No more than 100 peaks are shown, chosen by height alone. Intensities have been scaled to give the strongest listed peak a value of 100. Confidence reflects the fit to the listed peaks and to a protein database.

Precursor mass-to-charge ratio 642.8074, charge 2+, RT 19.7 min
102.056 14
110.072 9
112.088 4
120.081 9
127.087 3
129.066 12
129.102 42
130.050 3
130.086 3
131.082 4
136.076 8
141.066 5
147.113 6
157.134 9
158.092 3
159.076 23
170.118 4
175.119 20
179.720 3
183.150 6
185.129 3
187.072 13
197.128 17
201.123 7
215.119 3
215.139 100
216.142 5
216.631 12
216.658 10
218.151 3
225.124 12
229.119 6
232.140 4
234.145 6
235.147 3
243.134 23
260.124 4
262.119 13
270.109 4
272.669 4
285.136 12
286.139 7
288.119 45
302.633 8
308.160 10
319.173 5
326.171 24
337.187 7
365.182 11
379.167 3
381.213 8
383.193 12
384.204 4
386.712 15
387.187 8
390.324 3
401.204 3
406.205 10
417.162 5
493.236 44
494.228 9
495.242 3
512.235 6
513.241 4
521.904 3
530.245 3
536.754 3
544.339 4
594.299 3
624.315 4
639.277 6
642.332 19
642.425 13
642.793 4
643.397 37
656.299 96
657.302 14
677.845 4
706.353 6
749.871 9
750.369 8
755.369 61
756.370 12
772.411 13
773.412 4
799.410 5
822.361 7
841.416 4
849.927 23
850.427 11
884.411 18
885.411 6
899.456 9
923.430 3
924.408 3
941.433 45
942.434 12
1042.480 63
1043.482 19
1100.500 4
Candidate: EITGEVYSSSGR, probability 99%
Modified residues: none | Calculated monoisotopic mass: 1283.5994 Da | Mass error: +0.7 ppm | Cleavages seen: 10 of 11 | From protein: Filamin (EmuJ_000859700, A0A068YFL8) | Position in protein: 1785-1796 | Protein's organism: Echinococcus multilocularis | Precursor neutral mass: 1283.600 Da | Residues the ladder does not order: E1-I2
Peak annotations:
102.056  a(1)
112.088  immonium R-NH3
131.082  int(TG-CO)
136.076  immonium Y
141.066  int(TG-H2O)
158.092  y(1)-NH3
159.076  int(TG)
175.119  y(1)
187.072  int(GE)
201.123  int(EV-CO)
215.139  a(2)
216.142  a(2) M+1
225.124  b(2)-H2O
229.119  int(EV)
232.140  y(2)
243.134  b(2)
270.109  int(TGE-H2O)
286.139  int(GEV)
288.119  int(TGE)
319.173  y(3)
326.171  b(3)-H2O
383.193  b(4)-H2O
387.187  int(TGEV)
401.204  b(4)
406.205  y(4)
493.236  y(5)
512.235  b(5)-H2O
513.241  b(5)-H2O M+1
530.245  b(5)
639.277  y(6)-NH3
656.299  y(6)
657.302  y(6) M+1
755.369  y(7)
756.370  y(7) M+1
884.411  y(8)
885.411  y(8) M+1
923.430  y(9)-H2O
924.408  y(9)-NH3
941.433  y(9)
942.434  y(9) M+1
1042.480  y(10)
1043.482  y(10) M+1

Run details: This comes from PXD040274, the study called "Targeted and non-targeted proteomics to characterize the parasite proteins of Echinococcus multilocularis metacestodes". Sample: Echinococcus multilocularis. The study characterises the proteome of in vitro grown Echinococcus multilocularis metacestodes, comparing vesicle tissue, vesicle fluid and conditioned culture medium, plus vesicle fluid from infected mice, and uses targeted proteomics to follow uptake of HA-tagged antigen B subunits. Sample details: material: metacestode vesicle tissue; method: nanoLC C18, Q Exactive, data-dependent label-free. Proteins were digested with trypsin. The data were collected using HCD fragmentation.